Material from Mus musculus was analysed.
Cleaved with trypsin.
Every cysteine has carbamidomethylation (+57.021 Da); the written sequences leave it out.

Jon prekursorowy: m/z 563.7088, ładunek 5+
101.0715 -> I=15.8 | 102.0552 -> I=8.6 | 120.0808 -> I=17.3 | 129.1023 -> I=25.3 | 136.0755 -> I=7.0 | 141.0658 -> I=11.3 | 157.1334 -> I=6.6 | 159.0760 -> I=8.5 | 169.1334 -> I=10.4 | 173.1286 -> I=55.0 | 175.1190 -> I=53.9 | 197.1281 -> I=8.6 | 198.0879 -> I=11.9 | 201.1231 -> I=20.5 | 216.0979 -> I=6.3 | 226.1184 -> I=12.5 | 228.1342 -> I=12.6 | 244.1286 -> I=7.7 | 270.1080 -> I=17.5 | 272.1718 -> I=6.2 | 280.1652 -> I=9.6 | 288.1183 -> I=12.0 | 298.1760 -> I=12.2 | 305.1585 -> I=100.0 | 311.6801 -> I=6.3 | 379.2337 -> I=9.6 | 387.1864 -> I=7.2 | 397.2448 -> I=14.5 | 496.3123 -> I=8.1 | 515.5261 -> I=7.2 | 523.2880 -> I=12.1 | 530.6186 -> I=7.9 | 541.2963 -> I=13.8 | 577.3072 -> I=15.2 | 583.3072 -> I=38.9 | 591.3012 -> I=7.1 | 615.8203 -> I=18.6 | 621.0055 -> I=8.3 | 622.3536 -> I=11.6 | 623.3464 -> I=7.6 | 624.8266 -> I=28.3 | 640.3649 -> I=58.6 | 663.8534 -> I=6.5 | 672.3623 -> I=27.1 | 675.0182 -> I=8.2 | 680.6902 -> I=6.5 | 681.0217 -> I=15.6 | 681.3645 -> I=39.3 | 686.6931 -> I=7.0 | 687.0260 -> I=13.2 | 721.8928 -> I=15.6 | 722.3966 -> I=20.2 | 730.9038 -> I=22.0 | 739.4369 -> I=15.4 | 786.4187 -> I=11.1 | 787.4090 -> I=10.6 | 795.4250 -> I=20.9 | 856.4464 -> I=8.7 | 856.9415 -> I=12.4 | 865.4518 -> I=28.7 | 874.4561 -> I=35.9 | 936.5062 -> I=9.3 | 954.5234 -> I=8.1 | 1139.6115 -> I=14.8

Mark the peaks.
mz,ion
101.07,Q immonium
102.06,E immonium
136.08,Y immonium
141.07,internal-GT-H2O
159.08,internal-GT
169.13,internal-PV-CO
173.13,internal-VT-CO
175.12,y1
197.13,internal-PV
198.09,internal-QS-H2O
201.12,internal-VT
216.10,internal-QS
226.12,b2-H2O
228.13,internal-VQ
244.13,b2
270.11,internal-GTE-H2O
280.17,internal-PVT-H2O
288.12,internal-GTE
298.18,internal-PVT
305.16,y4 2+
311.68,b6-H2O 2+
387.19,internal-GTEV
397.24,internal-PVTV
496.31,internal-PVTVV
523.29,b5-H2O
530.62,y13 3+
541.30,b5
583.31,y15 3+
591.30,y4-H2O
615.82,y10-H2O 2+
621.01,y16 3+
622.35,b6-H2O
623.35,b6-NH3
624.83,y10 2+
640.36,b6
672.36,y11-H2O 2+
681.36,y11 2+
721.89,y12-H2O 2+
722.40,y12-H2O 2+ 13C
730.90,y12 2+
739.44,b7
786.42,y13-H2O 2+
795.43,y13 2+
865.45,y15-H2O 2+
874.46,y15 2+
936.51,b9-H2O
954.52,b9

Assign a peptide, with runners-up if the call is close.
DKPVTVVQSIGTEVIGTLRPDYRDR, 99%

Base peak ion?
m/z 305.1585 = y4 2+; the last 4 residues (YRDR), charge 2+.